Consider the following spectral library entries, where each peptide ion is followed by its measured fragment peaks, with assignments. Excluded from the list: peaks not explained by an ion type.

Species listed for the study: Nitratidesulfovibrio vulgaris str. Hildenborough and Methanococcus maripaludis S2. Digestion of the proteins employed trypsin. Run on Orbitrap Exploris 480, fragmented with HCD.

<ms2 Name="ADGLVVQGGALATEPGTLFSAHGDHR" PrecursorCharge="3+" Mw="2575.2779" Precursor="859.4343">
<msms>
<pt m_z="1294.634" rel="100" label="y(12)"/>
<pt m_z="312.180" rel="80" label="y(2)"/>
<pt m_z="947.468" rel="59" label="y(19)²⁺"/>
<pt m_z="357.178" rel="58" label="b(4)"/>
<pt m_z="1061.037" rel="55" label="y(21)²⁺"/>
<pt m_z="456.247" rel="52" label="b(5)"/>
<pt m_z="329.184" rel="46" label="a(4)"/>
<pt m_z="1002.988" rel="44" label="y(20)-NH3²⁺"/>
<pt m_z="647.820" rel="42" label="y(12)²⁺"/>
<pt m_z="244.094" rel="40" label="b(3)"/>
<pt m_z="428.253" rel="32" label="a(5)"/>
<pt m_z="1011.497" rel="32" label="y(20)²⁺"/>
<pt m_z="175.120" rel="24" label="y(1)"/>
<pt m_z="110.072" rel="22" label="imm H"/>
<pt m_z="798.385" rel="22" label="y(15)²⁺"/>
<pt m_z="385.212" rel="21" label="internal-DGLV"/>
<pt m_z="779.356" rel="20" label="y(7)"/>
<pt m_z="926.426" rel="20" label="y(8)"/>
<pt m_z="286.141" rel="20" label="internal-DGL"/>
<pt m_z="1002.491" rel="18" label="y(20)-H2O²⁺"/>
<pt m_z="1110.568" rel="18" label="y(22)²⁺"/>
<pt m_z="1524.731" rel="17" label="y(14)"/>
<pt m_z="621.287" rel="17" label="y(5)"/>
<pt m_z="555.316" rel="16" label="b(6)"/>
<pt m_z="120.081" rel="16" label="imm F"/>
<pt m_z="270.182" rel="15" label="internal-GLV"/>
<pt m_z="1423.683" rel="15" label="y(13)"/>
<pt m_z="762.865" rel="14" label="y(14)²⁺"/>
<pt m_z="918.957" rel="14" label="y(18)²⁺"/>
</msms>
</ms2>
Estimated probability: 99%

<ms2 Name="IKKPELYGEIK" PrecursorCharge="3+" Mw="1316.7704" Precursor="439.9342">
<msms>
<pt m_z="129.103" rel="100" label="y(1)-H2O"/>
<pt m_z="136.076" rel="88" label="imm Y"/>
<pt m_z="948.508" rel="65" label="y(8)"/>
<pt m_z="147.113" rel="37" label="y(1)"/>
<pt m_z="609.328" rel="35" label="y(5)"/>
<pt m_z="446.263" rel="28" label="y(4)"/>
<pt m_z="538.806" rel="26" label="y(9)²⁺"/>
<pt m_z="602.852" rel="26" label="y(10)²⁺"/>
<pt m_z="260.197" rel="24" label="y(2)"/>
<pt m_z="596.381" rel="20" label="b(5)"/>
<pt m_z="130.087" rel="18" label="y(1)-NH3"/>
<pt m_z="474.756" rel="16" label="y(8)²⁺"/>
<pt m_z="722.409" rel="9" label="y(6)"/>
<pt m_z="350.136" rel="9" label="internal-YGE"/>
<pt m_z="1058.596" rel="9" label="b(9)"/>
</msms>
</ms2>
Estimated probability: 99%

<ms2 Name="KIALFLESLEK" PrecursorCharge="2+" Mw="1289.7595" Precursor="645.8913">
<msms>
<pt m_z="129.103" rel="100" label="y(1)-H2O"/>
<pt m_z="1049.593" rel="79" label="y(9)"/>
<pt m_z="865.471" rel="33" label="y(7)"/>
<pt m_z="1162.678" rel="25" label="y(10)"/>
<pt m_z="978.556" rel="20" label="y(8)"/>
<pt m_z="718.403" rel="15" label="y(6)"/>
<pt m_z="147.113" rel="14" label="y(1)"/>
<pt m_z="476.274" rel="14" label="y(4)"/>
<pt m_z="313.225" rel="13" label="b(3)"/>
<pt m_z="605.316" rel="10" label="y(5)"/>
<pt m_z="276.157" rel="9" label="y(2)"/>
</msms>
</ms2>
Estimated probability: 99%

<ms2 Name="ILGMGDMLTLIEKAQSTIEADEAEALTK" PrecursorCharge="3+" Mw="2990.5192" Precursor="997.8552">
<msms>
<pt m_z="199.181" rel="100" label="a(2)"/>
<pt m_z="1383.194" rel="75" label="y(26)²⁺"/>
<pt m_z="284.198" rel="61" label="b(3)"/>
<pt m_z="1076.517" rel="56" label="y(10)"/>
<pt m_z="1289.160" rel="49" label="y(24)²⁺"/>
<pt m_z="227.176" rel="44" label="b(2)"/>
<pt m_z="947.471" rel="39" label="y(9)"/>
<pt m_z="1081.077" rel="37" label="y(20)²⁺"/>
<pt m_z="1377.684" rel="26" label="y(13)"/>
<pt m_z="129.103" rel="26" label="y(1)-H2O"/>
<pt m_z="1189.600" rel="25" label="y(11)"/>
<pt m_z="1137.620" rel="24" label="y(21)²⁺"/>
<pt m_z="876.435" rel="23" label="y(8)"/>
<pt m_z="432.284" rel="23" label="y(4)"/>
<pt m_z="104.053" rel="21" label="imm M"/>
<pt m_z="974.004" rel="19" label="y(18)²⁺"/>
<pt m_z="917.463" rel="18" label="y(17)²⁺"/>
<pt m_z="1030.549" rel="18" label="y(19)²⁺"/>
<pt m_z="1260.644" rel="17" label="y(23)²⁺"/>
<pt m_z="248.162" rel="17" label="y(2)"/>
<pt m_z="1576.771" rel="16" label="y(15)"/>
<pt m_z="761.412" rel="16" label="y(7)"/>
<pt m_z="1203.131" rel="16" label="y(22)²⁺"/>
<pt m_z="852.941" rel="15" label="y(16)²⁺"/>
<pt m_z="932.462" rel="15" label="b(9)"/>
</msms>
</ms2>
Estimated probability: 99%